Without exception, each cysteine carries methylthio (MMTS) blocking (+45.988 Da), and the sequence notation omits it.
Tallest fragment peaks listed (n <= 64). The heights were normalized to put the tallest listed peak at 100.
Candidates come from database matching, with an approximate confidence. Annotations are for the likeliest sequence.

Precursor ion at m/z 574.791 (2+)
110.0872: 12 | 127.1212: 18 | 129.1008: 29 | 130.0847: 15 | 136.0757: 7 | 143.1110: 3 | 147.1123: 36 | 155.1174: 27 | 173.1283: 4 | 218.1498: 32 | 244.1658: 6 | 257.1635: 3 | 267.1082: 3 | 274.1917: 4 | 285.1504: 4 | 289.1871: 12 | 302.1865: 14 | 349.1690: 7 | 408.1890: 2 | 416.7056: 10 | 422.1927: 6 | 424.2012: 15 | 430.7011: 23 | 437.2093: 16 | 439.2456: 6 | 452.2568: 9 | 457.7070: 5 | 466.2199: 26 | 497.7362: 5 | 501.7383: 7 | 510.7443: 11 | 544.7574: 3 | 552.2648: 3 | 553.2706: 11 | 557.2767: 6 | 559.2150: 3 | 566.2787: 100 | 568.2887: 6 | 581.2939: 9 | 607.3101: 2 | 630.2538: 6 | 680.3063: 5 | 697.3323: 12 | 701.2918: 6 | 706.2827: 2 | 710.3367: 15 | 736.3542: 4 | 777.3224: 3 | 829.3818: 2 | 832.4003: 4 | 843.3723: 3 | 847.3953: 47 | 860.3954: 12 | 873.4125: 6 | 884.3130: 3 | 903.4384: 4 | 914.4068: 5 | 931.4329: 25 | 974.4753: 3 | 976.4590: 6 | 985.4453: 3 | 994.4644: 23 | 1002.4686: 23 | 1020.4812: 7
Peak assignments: p-NH3^2+ 566.2787, y7 847.3953, y1 147.1123, y2 218.1498, y1-H2O 129.1008, b1 155.1174, b7^2+ 466.2199, b7 931.4329, b8 1002.4686, b6^2+ 430.7011, y8 994.4644, a1 127.1212, y7^2+ 424.2012, y1-NH3 130.0847, y6 710.3367, b2 302.1865, y3 289.1871, b5 697.3323, b6 860.3954, y5 581.2939, b8^2+ 501.7383, b5^2+ 349.1690, immonium Y 136.0757, b3 439.2456, b4 568.2887, y8-H2O 976.4590, b7-NH3 914.4068, y8^2+ 497.7362, b7-NH3^2+ 457.7070, b5-NH3 680.3063, a7 903.4384, a2 274.1917, a6 832.4003, a8 974.4753, HEEY internal 559.2150, b8-NH3 985.4453, HE internal 267.1082, b6-NH3 843.3723, y7-H2O 829.3818
Call: (+26.02)-KFHEEYAAK
Confidence: high, 90%
Mods: an acetaldehyde adduct on the N-terminus | Calculated monoisotopic mass: 1147.5662 Da | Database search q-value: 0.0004 | Organism: Heligmosomoides polygyrus | Observed mass: 1147.567 Da

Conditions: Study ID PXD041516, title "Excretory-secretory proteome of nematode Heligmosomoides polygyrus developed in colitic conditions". The sample was obtained from Heligmosomoides polygyrus bakeri. Sample details: material: excretory-secretory products; time: L4 stage (6 days post infection). The peptides come from proteins digested with trypsin. Note that the instrument was LTQ Orbitrap Elite.